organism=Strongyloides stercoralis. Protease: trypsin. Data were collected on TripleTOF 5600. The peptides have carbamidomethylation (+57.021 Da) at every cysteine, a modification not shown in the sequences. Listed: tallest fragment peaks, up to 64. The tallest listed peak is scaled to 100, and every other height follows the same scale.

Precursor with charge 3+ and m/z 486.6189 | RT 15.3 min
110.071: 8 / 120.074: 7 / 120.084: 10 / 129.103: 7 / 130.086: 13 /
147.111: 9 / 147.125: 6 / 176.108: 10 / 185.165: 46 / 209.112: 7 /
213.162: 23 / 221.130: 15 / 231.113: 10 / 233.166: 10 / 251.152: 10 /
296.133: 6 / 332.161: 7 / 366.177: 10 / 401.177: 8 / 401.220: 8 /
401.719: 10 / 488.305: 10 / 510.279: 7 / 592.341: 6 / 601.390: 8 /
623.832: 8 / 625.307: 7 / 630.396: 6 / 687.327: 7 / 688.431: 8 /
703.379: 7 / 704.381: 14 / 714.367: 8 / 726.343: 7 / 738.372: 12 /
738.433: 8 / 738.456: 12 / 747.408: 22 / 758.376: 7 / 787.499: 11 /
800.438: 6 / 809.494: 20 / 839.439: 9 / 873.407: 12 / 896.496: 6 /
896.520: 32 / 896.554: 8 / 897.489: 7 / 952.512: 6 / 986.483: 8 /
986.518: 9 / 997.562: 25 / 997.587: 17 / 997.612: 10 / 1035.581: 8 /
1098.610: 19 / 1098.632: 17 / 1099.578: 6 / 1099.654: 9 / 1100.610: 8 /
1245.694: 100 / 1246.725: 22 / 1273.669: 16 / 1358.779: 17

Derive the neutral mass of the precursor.
1456.835 Da, calculated as (m/z − 1.00728) × 3.

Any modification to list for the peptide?
No, nothing to report.

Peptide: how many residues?
Residue count: 13.

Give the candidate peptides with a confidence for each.
VLFTTSAHLDLIK - high

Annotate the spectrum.
147.111 → y1
488.305 → y4
601.390 → y5
738.456 → y6
809.494 → y7
896.520 → y8
997.562 → y9
1098.610 → y10
1245.694 → y11
1358.779 → y12
213.162 → b2
129.103 → y1-H2O
130.086 → y1-NH3
839.439 → b8-H2O
952.512 → b9-H2O
185.165 → a2
251.152 → internal HL
296.133 → internal SAH
366.177 → internal HLD
110.071 → immonium H

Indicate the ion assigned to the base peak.
That's y11 at m/z 1245.694, in other words the last 11 residues (FTTSAHLDLIK), charge 1+.

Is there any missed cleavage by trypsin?
None present.